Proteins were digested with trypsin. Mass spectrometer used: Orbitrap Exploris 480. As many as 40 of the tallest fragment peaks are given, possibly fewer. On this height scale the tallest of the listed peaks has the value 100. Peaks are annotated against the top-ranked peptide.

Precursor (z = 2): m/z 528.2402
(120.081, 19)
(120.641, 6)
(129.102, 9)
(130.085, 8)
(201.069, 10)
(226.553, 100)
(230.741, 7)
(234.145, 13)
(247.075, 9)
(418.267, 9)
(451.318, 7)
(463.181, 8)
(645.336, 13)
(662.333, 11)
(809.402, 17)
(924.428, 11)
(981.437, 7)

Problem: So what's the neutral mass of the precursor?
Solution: That works out to 1054.466 Da: (m/z − 1.00728) × 2.

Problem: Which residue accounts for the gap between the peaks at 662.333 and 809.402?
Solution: Gap: 147.069 | Match: phenylalanine (F) | Residue mass: 147.068

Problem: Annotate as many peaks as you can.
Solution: 234.145 (y2) | 418.267 (y4) | 662.333 (y6) | 809.402 (y7) | 924.428 (y8) | 247.075 (b2) | 129.102 (y1-H2O) | 130.085 (y1-NH3) | 463.181 (int(FDEA)) | 120.081 (F immonium)

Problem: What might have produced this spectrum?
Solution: MDFDEAISK
Confidence: firm